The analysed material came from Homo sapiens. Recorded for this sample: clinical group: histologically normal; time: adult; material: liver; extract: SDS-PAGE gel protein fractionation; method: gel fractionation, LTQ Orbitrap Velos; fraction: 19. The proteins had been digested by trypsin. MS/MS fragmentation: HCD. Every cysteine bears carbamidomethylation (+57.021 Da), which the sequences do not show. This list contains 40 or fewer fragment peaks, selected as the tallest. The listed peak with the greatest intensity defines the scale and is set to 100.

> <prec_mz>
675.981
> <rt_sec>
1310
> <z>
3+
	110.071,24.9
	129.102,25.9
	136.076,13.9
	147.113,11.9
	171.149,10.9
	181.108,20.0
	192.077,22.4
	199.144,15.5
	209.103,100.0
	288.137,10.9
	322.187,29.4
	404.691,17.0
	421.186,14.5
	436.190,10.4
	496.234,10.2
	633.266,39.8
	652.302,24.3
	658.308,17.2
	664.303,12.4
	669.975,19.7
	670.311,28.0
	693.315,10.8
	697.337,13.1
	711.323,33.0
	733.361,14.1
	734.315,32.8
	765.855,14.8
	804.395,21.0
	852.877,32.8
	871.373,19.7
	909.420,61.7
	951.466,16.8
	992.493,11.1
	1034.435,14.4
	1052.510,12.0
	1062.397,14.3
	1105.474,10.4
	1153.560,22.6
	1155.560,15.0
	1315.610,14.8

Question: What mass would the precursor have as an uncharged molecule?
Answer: With 1.00728 as the proton mass, (m/z − 1.00728) × 3 = 2024.921 Da.

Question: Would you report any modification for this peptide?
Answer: Yes. Modification entry: carbamylation on the N-terminus.

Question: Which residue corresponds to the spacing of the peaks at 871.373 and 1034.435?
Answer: The peaks are 163.062 apart, matching tyrosine (Y) with residue mass 163.063.

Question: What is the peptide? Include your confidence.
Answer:
* (carb)-AHLMSQPLAYHTPDCNK (prob. 0.99)

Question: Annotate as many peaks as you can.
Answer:
* 147.113 = y(1) +K
* 421.186 = y(3) +CN
* 633.266 = y(5) +PD
* 734.315 = y(6) +T
* 871.373 = y(7) +H
* 436.190 = y(7)^2
* 1034.435 = y(8) +Y
* 1105.474 = y(9) +A
* 1315.610 = y(11) +PL
* 658.308 = y(11)^2
* 765.855 = y(13)^2 +SQ
* 496.234 = b(4)
* 711.323 = b(6) +SQ
* 404.691 = b(7)^2 +P
* 992.493 = b(9) +LA
* 1155.560 = b(10) +Y
* 697.337 = b(12)^2 +HT
* 129.102 = y(1)-H2O
* 693.315 = b(6)-H2O
* 669.975 = precursor-H2O^3
* 670.311 = precursor-NH3^3
* 110.071 = imm(H)
* 136.076 = imm(Y)

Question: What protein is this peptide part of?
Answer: Betaine--homocysteine S-methyltransferase 1 (BHMT, Q93088), residues 242 to 258.

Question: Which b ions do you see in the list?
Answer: b4, b6, b7, b9, b10 and b12.

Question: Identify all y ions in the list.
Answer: y1, y3, y5, y6, y7, y8, y9, y11 and y13.